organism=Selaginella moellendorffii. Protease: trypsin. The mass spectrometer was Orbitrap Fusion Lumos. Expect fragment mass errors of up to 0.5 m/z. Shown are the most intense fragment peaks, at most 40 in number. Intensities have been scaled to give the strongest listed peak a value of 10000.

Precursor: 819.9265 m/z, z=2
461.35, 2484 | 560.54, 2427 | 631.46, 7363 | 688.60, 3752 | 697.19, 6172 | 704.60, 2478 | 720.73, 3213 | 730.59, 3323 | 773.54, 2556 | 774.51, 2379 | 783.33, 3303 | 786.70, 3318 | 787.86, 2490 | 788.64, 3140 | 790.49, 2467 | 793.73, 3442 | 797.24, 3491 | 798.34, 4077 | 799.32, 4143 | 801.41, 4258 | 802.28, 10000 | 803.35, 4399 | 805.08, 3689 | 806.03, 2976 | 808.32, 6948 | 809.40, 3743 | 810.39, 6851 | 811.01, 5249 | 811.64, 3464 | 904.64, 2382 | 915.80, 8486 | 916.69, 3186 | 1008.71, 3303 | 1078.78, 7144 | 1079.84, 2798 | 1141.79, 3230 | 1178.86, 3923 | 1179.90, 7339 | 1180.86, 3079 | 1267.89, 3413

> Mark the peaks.
461.35 [y4+], 560.54 [y5+], 631.46 [y6+], 730.59 [y7+], 811.01 [parent-H2O++], 915.80 [y9+], 916.69 [y9+ isotope], 1008.71 [b10+], 1078.78 [y10+], 1178.86 [b12+], 1179.90 [y11+], 1180.86 [y11+ isotope]

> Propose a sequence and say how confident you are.
SGTTLTYGQVAVQSAR
Assignment confidence: very strong, 99%

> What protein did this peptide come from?
4-coumarate--CoA ligase (4CL2-1, D8S6A2), residues 55 to 70.